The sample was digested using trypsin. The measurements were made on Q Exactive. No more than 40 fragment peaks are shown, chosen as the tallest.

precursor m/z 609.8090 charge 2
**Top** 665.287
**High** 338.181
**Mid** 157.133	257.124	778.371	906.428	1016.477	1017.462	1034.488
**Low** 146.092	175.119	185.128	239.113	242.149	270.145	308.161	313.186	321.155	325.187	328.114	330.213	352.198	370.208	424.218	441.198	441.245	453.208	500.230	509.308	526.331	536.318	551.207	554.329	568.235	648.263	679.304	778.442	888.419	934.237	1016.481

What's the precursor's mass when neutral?
1217.603 Da, which is the difference m/z − 1.00728 multiplied by 2.

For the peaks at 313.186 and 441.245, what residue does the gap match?
The gap equals 128.059 and corresponds to glutamine (Q), which has a residue mass of 128.059.

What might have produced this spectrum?
AIQQLPDDYR (confident, 99%)

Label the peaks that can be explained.
665.287 y5; 338.181 y2; 778.371 y6; 906.428 y7; 1034.488 y8; 157.133 a2; 1017.462 y8-NH3; 257.124 internal-QQ; 453.208 y3; 441.245 b4; 313.186 b3; 185.128 b2; 888.419 y7-H2O; 370.208 internal-IQQ; 648.263 y5-NH3; 424.218 b4-NH3; 328.114 internal-PDD; 554.329 b5; 568.235 y4; 242.149 internal-IQ; 1016.481 y8-H2O; 175.119 y1; 321.155 y2-NH3; 536.318 b5-H2O; 526.331 a5; 441.198 internal-LPDD; 551.207 y4-NH3

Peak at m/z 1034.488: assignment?
The peak at m/z 1034.488 is assigned to y8, which represents the last 8 residues (QQLPDDYR), charge 1+.

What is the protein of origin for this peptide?
UPF0637 protein SAV1106 (SAV1106, Q931T8), residues 123 to 132.

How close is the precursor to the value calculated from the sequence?
Theoretical m/z 609.8093; mass error -0.5 ppm.